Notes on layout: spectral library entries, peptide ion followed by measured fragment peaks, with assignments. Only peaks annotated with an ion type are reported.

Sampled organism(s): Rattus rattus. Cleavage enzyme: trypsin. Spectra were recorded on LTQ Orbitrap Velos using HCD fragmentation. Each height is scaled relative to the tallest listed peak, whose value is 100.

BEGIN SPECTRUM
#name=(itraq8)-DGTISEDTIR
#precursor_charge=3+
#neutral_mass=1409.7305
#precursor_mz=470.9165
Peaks
102.055=6 "immonium E"
158.093=12 "y1-NH3"
175.119=77 "y1"
271.177=11 "y2-NH3"
288.204=14 "y2"
305.210=6 "whole tag"
332.107=6 "int. SED"
371.241=18 "y3-H2O"
389.251=48 "y3"
420.237=51 "b1"
477.259=46 "b2"
486.266=12 "y4-H2O"
504.278=51 "y4"
550.309=19 "a3"
560.295=75 "b3-H2O"
578.307=64 "b3"
615.312=10 "y5-H2O"
633.319=26 "y5"
691.387=7 "b4"
702.342=25 "y6-H2O"
720.352=100 "y6"
833.442=12 "y7"
END SPECTRUM
Certainty: 99%

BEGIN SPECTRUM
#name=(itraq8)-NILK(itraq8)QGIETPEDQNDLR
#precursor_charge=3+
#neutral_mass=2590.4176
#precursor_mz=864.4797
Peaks
158.092=10 "y1-NH3"
175.119=38 "y1"
271.176=10 "y2-NH3"
288.203=100 "y2"
305.210=10 "whole tag"
342.131=7 "int. PED"
403.230=5 "y3"
419.253=89 "b1"
504.343=23 "a2"
532.337=39 "b2"
539.363=7 "b4++"
603.392=5 "b5++"
617.423=4 "a3"
627.328=6 "y5-H2O"
628.312=6 "y5-NH3"
631.907=6 "b6++"
645.338=32 "y5"
760.363=8 "y6"
986.452=18 "y8"
1087.503=5 "y9"
END SPECTRUM
Certainty: 99%